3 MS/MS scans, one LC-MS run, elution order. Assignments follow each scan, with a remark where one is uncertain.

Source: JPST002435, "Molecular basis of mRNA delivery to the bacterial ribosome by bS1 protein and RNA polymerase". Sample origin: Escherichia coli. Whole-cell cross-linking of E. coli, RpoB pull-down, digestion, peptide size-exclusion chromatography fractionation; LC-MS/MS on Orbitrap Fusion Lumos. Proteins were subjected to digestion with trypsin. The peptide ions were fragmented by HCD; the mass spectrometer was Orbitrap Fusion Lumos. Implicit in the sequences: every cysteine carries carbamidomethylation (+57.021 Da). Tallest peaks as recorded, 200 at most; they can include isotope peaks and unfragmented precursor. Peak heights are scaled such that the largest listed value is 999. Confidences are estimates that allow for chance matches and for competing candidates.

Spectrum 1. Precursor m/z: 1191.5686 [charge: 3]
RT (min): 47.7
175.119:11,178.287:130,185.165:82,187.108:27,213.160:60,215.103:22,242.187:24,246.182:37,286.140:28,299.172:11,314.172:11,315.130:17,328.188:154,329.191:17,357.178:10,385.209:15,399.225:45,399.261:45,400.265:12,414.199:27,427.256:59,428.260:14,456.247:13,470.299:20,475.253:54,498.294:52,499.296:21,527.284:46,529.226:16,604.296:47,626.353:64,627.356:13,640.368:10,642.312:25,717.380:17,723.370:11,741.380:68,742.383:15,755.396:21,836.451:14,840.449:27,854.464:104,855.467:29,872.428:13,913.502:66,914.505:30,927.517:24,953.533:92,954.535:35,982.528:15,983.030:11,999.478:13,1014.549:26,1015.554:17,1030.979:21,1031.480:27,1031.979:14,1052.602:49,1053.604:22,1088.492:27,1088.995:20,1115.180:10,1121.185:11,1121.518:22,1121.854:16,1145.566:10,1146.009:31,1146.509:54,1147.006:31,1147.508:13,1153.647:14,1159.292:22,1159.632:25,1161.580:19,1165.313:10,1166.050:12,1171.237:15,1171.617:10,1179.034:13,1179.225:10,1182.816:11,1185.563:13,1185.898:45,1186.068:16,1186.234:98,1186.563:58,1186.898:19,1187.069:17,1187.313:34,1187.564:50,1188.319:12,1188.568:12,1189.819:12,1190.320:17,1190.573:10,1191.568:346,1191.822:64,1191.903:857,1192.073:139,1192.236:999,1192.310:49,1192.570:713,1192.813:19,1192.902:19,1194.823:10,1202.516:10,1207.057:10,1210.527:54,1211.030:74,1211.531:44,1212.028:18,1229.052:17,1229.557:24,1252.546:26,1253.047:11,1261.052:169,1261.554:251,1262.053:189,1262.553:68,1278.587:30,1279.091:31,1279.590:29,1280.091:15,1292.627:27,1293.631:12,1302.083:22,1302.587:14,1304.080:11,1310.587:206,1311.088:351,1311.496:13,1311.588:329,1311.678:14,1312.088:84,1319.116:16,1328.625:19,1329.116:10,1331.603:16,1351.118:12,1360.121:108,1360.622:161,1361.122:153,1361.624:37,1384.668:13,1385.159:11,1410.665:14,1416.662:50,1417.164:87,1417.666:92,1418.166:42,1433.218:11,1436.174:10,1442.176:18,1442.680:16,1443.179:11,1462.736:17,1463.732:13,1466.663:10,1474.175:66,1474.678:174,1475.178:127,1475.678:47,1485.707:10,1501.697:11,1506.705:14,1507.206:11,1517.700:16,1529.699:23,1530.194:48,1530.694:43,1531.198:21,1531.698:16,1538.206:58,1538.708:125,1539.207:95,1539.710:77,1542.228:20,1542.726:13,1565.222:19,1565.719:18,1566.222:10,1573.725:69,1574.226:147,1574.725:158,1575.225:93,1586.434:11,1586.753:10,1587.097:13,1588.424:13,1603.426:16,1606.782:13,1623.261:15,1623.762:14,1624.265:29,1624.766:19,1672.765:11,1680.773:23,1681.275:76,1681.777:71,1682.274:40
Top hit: LVDVAQDLVVTEDDCGTHE[Methyl]GIMM[Oxidation]TPVIEGGDVK
Match confidence: 75%
Competing matches: LVDVAQDLVVTEDDCGTHE[Methyl]GIM[Oxidation]MTPVIEGGDVK (5%)
The fragments leave the site open.
Measured neutral mass: 3571.684 Da
Annotated peaks for the first candidate:
- a2, 185.165
- internal VD-CO, 187.108
- b2, 213.160
- internal VD, 215.103
- y2, 246.182
- internal DVA, 286.140
- internal VAQ, 299.172
- internal VDV, 314.172
- internal AQD, 315.130
- b3, 328.188
- b3 isotope, 329.191
- internal QDL, 357.178
- internal VDVA, 385.209
- internal VIEG, 399.225
- a4, 399.261
- a4 isotope, 400.265
- internal DVAQ, 414.199
- b4, 427.256
- b4 isotope, 428.260
- internal QDLV, 456.247
- a5, 470.299
- y5, 475.253
- b5, 498.294
- b5 isotope, 499.296
- y6, 604.296
- b6, 626.353
- b6 isotope, 627.356
- y7, 717.380
- b7-H2O, 723.370
- b7, 741.380
- b7 isotope, 742.383
- b8-H2O, 836.451
- b8, 854.464
- b8 isotope, 855.467
- y9, 913.502
- y9 isotope, 914.505
- b9, 953.533
- b9 isotope, 954.535
- y10, 1014.549
- y10 isotope, 1015.554
- y19²⁺, 1030.979
- y19²⁺ isotope, 1031.480
- y19²⁺ 2nd isotope, 1031.979
- b10, 1052.602
- b10 isotope, 1053.604
- y20²⁺, 1088.492
- y20²⁺ isotope, 1088.995
- y21²⁺, 1146.009
- y21²⁺ isotope, 1146.509
- y21²⁺ 2nd isotope, 1147.006
- y21²⁺ 3rd isotope, 1147.508
- b11, 1153.647
- y11, 1161.580
- prec-H2O³⁺, 1185.563
- prec-NH3³⁺, 1185.898
- prec-NH3³⁺ isotope, 1186.234
- prec-NH3³⁺ 2nd isotope, 1186.563
- prec-NH3³⁺ 3rd isotope, 1186.898
- prec³⁺, 1191.568
- prec³⁺ isotope, 1191.903
- prec³⁺ 2nd isotope, 1192.236
- prec³⁺ 3rd isotope, 1192.570
- y22²⁺, 1210.527
- y22²⁺ isotope, 1211.030
- y22²⁺ 2nd isotope, 1211.531
- y22²⁺ 3rd isotope, 1212.028
- y23-CH4SO²⁺, 1229.052
- y23-CH4SO²⁺ isotope, 1229.557
- y23-NH3²⁺, 1252.546
- y23-NH3²⁺ isotope, 1253.047
- y23²⁺, 1261.052
- y23²⁺ isotope, 1261.554
- y23²⁺ 2nd isotope, 1262.053
- y23²⁺ 3rd isotope, 1262.553
- y24-CH4SO²⁺, 1278.587
- y24-CH4SO²⁺ isotope, 1279.091
- y24-CH4SO²⁺ 2nd isotope, 1279.590
- y24-CH4SO²⁺ 3rd isotope, 1280.091
- y12, 1292.627
- y12 isotope, 1293.631
- y24-NH3²⁺, 1302.083
- y24-NH3²⁺ isotope, 1302.587
- y24²⁺, 1310.587
- y24²⁺ isotope, 1311.088
- y24²⁺ 2nd isotope, 1311.588
- y24²⁺ 3rd isotope, 1312.088
- y25-H2O²⁺, 1351.118
- y25²⁺, 1360.121
- y25²⁺ isotope, 1360.622
- y25²⁺ 2nd isotope, 1361.122
- y25²⁺ 3rd isotope, 1361.624
- y26-CH4SO²⁺, 1384.668
- y26-CH4SO²⁺ isotope, 1385.159
- y26²⁺, 1416.662
- y26²⁺ isotope, 1417.164
- y26²⁺ 2nd isotope, 1417.666
- y26²⁺ 3rd isotope, 1418.166
- y27-CH4SO²⁺, 1442.176
- y27-CH4SO²⁺ isotope, 1442.680
- y27-CH4SO²⁺ 2nd isotope, 1443.179
- y14, 1462.736
- y14 isotope, 1463.732
- y27²⁺, 1474.175
- y27²⁺ isotope, 1474.678
- y27²⁺ 2nd isotope, 1475.178
- y27²⁺ 3rd isotope, 1475.678
- y28-NH3²⁺, 1529.699
- y28-NH3²⁺ isotope, 1530.194
- y28-NH3²⁺ 2nd isotope, 1530.694
- y28-NH3²⁺ 3rd isotope, 1531.198
- y28²⁺, 1538.206
- y28²⁺ isotope, 1538.708
- y28²⁺ 2nd isotope, 1539.207
- y28²⁺ 3rd isotope, 1539.710
- y29-NH3²⁺, 1565.222
- y29-NH3²⁺ isotope, 1565.719
- y29-NH3²⁺ 2nd isotope, 1566.222
- y29²⁺, 1573.725
- y29²⁺ isotope, 1574.226
- y29²⁺ 2nd isotope, 1574.725
- y29²⁺ 3rd isotope, 1575.225
- y30²⁺, 1623.261
- y30²⁺ isotope, 1623.762
- y30²⁺ 2nd isotope, 1624.265
- y30²⁺ 3rd isotope, 1624.766
- b15, 1672.765
- y31²⁺, 1680.773
- y31²⁺ isotope, 1681.275
- y31²⁺ 2nd isotope, 1681.777
- y31²⁺ 3rd isotope, 1682.274

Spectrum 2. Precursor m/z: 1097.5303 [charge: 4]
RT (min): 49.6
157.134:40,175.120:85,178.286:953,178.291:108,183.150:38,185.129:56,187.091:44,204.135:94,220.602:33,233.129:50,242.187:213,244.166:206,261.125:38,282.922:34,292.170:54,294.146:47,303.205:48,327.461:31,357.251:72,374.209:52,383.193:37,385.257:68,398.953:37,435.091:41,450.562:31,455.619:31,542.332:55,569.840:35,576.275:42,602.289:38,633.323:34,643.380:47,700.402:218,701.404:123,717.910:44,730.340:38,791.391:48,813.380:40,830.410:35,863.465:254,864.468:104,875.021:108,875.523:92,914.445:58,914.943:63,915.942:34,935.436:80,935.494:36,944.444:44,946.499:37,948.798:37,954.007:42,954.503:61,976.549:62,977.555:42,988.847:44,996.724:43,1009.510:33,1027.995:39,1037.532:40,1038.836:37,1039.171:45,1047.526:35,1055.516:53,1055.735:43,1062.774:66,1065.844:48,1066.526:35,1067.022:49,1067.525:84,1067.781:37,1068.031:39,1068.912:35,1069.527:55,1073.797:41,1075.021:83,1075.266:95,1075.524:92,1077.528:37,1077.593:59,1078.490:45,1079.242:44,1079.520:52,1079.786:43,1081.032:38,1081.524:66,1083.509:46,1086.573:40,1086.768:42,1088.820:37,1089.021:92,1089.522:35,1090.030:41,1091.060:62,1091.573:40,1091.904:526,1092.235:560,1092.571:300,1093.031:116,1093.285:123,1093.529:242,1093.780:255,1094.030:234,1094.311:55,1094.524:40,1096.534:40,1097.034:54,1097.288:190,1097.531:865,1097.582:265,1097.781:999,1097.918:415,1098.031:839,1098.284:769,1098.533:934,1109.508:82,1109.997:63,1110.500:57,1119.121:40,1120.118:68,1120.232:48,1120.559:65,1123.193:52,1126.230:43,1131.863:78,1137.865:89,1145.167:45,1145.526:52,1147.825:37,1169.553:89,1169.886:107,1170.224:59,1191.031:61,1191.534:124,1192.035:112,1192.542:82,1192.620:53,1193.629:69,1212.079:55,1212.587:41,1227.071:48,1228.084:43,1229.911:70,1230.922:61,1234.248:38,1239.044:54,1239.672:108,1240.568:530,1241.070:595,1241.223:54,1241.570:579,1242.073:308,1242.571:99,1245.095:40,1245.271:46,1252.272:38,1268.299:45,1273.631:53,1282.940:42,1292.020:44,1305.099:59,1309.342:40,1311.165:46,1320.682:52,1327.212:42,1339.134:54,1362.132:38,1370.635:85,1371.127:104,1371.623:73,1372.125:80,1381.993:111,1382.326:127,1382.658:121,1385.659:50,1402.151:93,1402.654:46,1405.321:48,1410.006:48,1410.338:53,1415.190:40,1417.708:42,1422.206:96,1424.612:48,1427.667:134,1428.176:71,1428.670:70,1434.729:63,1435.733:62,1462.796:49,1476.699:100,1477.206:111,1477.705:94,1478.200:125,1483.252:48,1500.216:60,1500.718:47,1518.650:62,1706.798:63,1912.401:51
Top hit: ALSQFM[Oxidation]LDLHTEQHGYSENYVPYLVNQDTLYGTGQLPK selected as M+1
Match confidence: 50%
Competing matches: ALSQFM[Oxidation]LDLHTEQHGYSENYVPYLVN[Deamidated]QDTLYGTGQLPK (10%); ALSQFM[Oxidation]LDLHTEQHGYSEN[Deamidated]YVPYLVNQDTLYGTGQLPK (5%)
Measured neutral mass: 4386.092 Da (M+1 peak)
Annotated peaks for the first candidate:
- a2, 157.134
- b2, 185.129
- y2, 244.166
- y3, 357.251
- internal PYL, 374.209
- b4-NH3, 383.193
- y5, 542.332
- y6, 643.380
- y7, 700.402
- y7 isotope, 701.404
- y8, 863.465
- y8 isotope, 864.468
- b16-H2O²⁺, 935.436
- b16²⁺, 944.444
- y17²⁺, 954.007
- y17²⁺ isotope, 954.503
- y9, 976.549
- y9 isotope, 977.555
- y10, 1077.593
- y37⁴⁺, 1079.520
- prec-NH3⁴⁺, 1093.031
- prec-NH3⁴⁺ isotope, 1093.285
- prec-NH3⁴⁺ 2nd isotope, 1093.529
- prec-NH3⁴⁺ 3rd isotope, 1093.780
- prec⁴⁺, 1097.288
- prec⁴⁺ isotope, 1097.531
- prec⁴⁺ 2nd isotope, 1097.781
- prec⁴⁺ 3rd isotope, 1098.031
- b19²⁺, 1109.508
- b20²⁺, 1191.031
- b20²⁺ isotope, 1191.534
- b20²⁺ 2nd isotope, 1192.035
- b20²⁺ 3rd isotope, 1192.542
- y11, 1192.620
- y11 isotope, 1193.629
- b21²⁺, 1240.568
- b21²⁺ isotope, 1241.070
- b21²⁺ 2nd isotope, 1241.570
- b21²⁺ 3rd isotope, 1242.073
- b11, 1273.631
- y12, 1320.682
- b23²⁺, 1370.635
- b23²⁺ isotope, 1371.127
- b23²⁺ 2nd isotope, 1371.623
- b23²⁺ 3rd isotope, 1372.125
- y13-NH3, 1417.708
- y13, 1434.729
- y13 isotope, 1435.733
- b25²⁺, 1476.699
- b25²⁺ isotope, 1477.206
- b25²⁺ 2nd isotope, 1477.705
- b25²⁺ 3rd isotope, 1478.200
- b15-H2O, 1706.798

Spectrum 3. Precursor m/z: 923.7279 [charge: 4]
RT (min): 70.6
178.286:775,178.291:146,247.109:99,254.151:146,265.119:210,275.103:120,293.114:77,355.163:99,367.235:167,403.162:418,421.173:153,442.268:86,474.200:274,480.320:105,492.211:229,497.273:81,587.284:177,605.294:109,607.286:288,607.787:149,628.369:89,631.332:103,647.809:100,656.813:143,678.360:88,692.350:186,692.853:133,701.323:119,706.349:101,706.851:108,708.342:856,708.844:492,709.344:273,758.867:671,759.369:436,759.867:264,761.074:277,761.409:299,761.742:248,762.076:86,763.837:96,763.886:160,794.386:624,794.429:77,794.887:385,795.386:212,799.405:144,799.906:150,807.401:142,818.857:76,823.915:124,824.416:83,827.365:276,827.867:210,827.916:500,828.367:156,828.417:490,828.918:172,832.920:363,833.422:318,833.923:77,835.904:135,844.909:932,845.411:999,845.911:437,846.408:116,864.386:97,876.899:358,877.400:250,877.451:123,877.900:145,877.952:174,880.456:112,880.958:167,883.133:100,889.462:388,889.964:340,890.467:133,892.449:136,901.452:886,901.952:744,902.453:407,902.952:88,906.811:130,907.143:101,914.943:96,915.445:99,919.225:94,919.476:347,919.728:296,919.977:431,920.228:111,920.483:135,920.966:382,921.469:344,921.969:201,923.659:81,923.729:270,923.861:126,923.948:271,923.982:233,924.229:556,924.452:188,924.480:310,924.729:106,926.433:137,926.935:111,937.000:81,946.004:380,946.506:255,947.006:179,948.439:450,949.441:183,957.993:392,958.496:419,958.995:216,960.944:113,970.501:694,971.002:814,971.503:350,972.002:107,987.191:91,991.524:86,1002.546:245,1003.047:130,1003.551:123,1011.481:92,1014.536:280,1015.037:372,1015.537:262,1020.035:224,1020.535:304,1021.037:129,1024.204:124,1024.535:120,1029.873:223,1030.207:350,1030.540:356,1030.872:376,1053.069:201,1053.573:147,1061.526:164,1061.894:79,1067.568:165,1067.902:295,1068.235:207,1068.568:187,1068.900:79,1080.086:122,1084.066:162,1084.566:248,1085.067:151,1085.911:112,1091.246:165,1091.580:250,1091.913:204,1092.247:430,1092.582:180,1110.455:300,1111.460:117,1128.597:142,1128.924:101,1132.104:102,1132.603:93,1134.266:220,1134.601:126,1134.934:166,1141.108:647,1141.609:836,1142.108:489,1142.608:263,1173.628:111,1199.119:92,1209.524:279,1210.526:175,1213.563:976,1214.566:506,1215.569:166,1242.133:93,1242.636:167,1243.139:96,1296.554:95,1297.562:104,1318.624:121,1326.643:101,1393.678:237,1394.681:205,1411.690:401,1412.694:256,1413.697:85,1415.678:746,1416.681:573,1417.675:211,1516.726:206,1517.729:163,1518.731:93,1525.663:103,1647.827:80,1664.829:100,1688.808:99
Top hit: EYQAIEQLAEHVPGVLLLTATPEQLGME[Methyl]SHFAR
Match confidence: 45%
Competing matches: EYQAIEQLAEHVPGVLLLTATPEQLGMESHFAR[Methyl] (40%)
The fragments leave the site open.
Organism: Escherichia coli | Measured neutral mass: 3690.882 Da
Annotated peaks for the first candidate:
- internal VPG, 254.151
- a2, 265.119
- b2-H2O, 275.103
- b2, 293.114
- internal PEQ, 355.163
- internal PGVL, 367.235
- b3-H2O, 403.162
- b3, 421.173
- b4-H2O, 474.200
- internal PGVLL, 480.320
- b4, 492.211
- b5-H2O, 587.284
- b5, 605.294
- b11-H2O²⁺, 647.809
- b11²⁺, 656.813
- b12²⁺, 706.349
- b12²⁺ isotope, 706.851
- y12²⁺, 708.342
- y12²⁺ isotope, 708.844
- y12²⁺ 2nd isotope, 709.344
- y13²⁺, 758.867
- y13²⁺ isotope, 759.369
- y13²⁺ 2nd isotope, 759.867
- y21³⁺, 761.074
- y21³⁺ isotope, 761.409
- y21³⁺ 2nd isotope, 761.742
- y21³⁺ 3rd isotope, 762.076
- y14²⁺, 794.386
- y14²⁺ isotope, 794.887
- y14²⁺ 2nd isotope, 795.386
- b15-H2O²⁺, 823.915
- b15-H2O²⁺ isotope, 824.416
- b15²⁺, 832.920
- b15²⁺ isotope, 833.422
- b15²⁺ 2nd isotope, 833.923
- y15-H2O²⁺, 835.904
- y15²⁺, 844.909
- y15²⁺ isotope, 845.411
- y15²⁺ 2nd isotope, 845.911
- y15²⁺ 3rd isotope, 846.408
- b16-H2O²⁺, 880.456
- b16-H2O²⁺ isotope, 880.958
- b16²⁺, 889.462
- b16²⁺ isotope, 889.964
- b16²⁺ 2nd isotope, 890.467
- y16-H2O²⁺, 892.449
- y16²⁺, 901.452
- y16²⁺ isotope, 901.952
- y16²⁺ 2nd isotope, 902.453
- y16²⁺ 3rd isotope, 902.952
- prec-H2O⁴⁺, 919.225
- prec-NH3⁴⁺, 919.476
- prec-NH3⁴⁺ isotope, 919.728
- prec-NH3⁴⁺ 2nd isotope, 919.977
- prec-NH3⁴⁺ 3rd isotope, 920.228
- prec⁴⁺, 923.729
- prec⁴⁺ isotope, 923.982
- prec⁴⁺ 2nd isotope, 924.229
- prec⁴⁺ 3rd isotope, 924.480
- b17-H2O²⁺, 937.000
- b17²⁺, 946.004
- b17²⁺ isotope, 946.506
- b17²⁺ 2nd isotope, 947.006
- y8, 948.439
- y8 isotope, 949.441
- y17²⁺, 957.993
- y17²⁺ isotope, 958.496
- y17²⁺ 2nd isotope, 958.995
- b18²⁺, 1002.546
- b18²⁺ isotope, 1003.047
- b18²⁺ 2nd isotope, 1003.551
- y18²⁺, 1014.536
- y18²⁺ isotope, 1015.037
- y18²⁺ 2nd isotope, 1015.537
- y28³⁺, 1029.873
- y28³⁺ isotope, 1030.207
- y28³⁺ 2nd isotope, 1030.540
- y28³⁺ 3rd isotope, 1030.872
- b19²⁺, 1053.069
- b19²⁺ isotope, 1053.573
- y9, 1061.526
- y29³⁺, 1067.568
- y29³⁺ isotope, 1067.902
- y29³⁺ 2nd isotope, 1068.235
- y29³⁺ 3rd isotope, 1068.568
- b20-NH3²⁺, 1080.086
- y20-NH3²⁺, 1084.066
- y20-NH3²⁺ isotope, 1084.566
- y20-NH3²⁺ 2nd isotope, 1085.067
- y30³⁺, 1091.246
- y30³⁺ isotope, 1091.580
- y30³⁺ 2nd isotope, 1091.913
- y30³⁺ 3rd isotope, 1092.247
- y21-H2O²⁺, 1132.104
- y21-H2O²⁺ isotope, 1132.603
- y21²⁺, 1141.108
- y21²⁺ isotope, 1141.609
- y21²⁺ 2nd isotope, 1142.108
- y21²⁺ 3rd isotope, 1142.608
- y11, 1318.624
- b12-H2O, 1393.678
- b12-H2O isotope, 1394.681
- b12, 1411.690
- b12 isotope, 1412.694
- b12 2nd isotope, 1413.697
- y12, 1415.678
- y12 isotope, 1416.681
- y12 2nd isotope, 1417.675
- y13, 1516.726
- y13 isotope, 1517.729
- y13 2nd isotope, 1518.731
- b15, 1664.829
- y15, 1688.808